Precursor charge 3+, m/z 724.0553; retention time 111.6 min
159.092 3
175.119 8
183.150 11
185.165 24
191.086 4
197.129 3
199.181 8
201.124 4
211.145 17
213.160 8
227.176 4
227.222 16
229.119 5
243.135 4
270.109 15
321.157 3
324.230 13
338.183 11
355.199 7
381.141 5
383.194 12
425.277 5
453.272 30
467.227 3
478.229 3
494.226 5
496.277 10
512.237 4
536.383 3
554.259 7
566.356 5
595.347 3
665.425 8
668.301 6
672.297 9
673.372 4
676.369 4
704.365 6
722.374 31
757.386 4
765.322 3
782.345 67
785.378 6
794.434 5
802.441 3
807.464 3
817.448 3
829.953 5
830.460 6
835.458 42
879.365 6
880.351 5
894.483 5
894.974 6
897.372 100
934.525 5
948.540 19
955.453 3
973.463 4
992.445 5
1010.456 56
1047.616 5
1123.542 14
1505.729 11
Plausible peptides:
- LVPLLEPGDIIIDGGNSEYR | 99%
Formula: C97H156N24O32
Error: +5.7 ppm
Intensity explained: 68%
Cleavages seen: 13 of 19
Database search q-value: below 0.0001
Organism: Danio rerio
Observed mass: 2169.144 Da
Order not shown by the fragments: L1-V2, P3-L5, P7-D9
Fragment matches: 175.12 [y(1)] | 338.18 [y(2)] | 467.23 [y(3)] | 554.26 [y(4)] | 668.30 [y(5)] | 782.35 [y(7)] | 897.37 [y(8)] | 1010.46 [y(9)] | 1123.54 [y(10)] | 1505.73 [y(14)] | 213.16 [b(2)] | 536.38 [b(5)] | 665.43 [b(6)] | 934.53 [b(9)] | 1047.62 [b(10)] | 321.16 [y(2)-NH3] | 765.32 [y(7)-NH3] | 879.37 [y(8)-H2O] | 880.35 [y(8)-NH3] | 992.45 [y(9)-H2O] | 185.17 [a(2)] | 183.15 [internal PL-CO] | 197.13 [internal VP] | 199.18 [internal LL-CO] | 201.12 [internal DI-CO] | 211.15 [internal PL] | 227.18 [internal LL] | 229.12 [internal DI] | 243.14 [internal LE] | 270.11 [internal PGD] | 324.23 [internal PLL] | 383.19 [internal PGDI] | 453.27 [internal PLLE] | 496.28 [internal PGDII]

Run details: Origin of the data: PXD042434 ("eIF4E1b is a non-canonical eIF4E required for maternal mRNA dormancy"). Species of origin: Danio rerio. Digestion: trypsin. Fragmentation: HCD.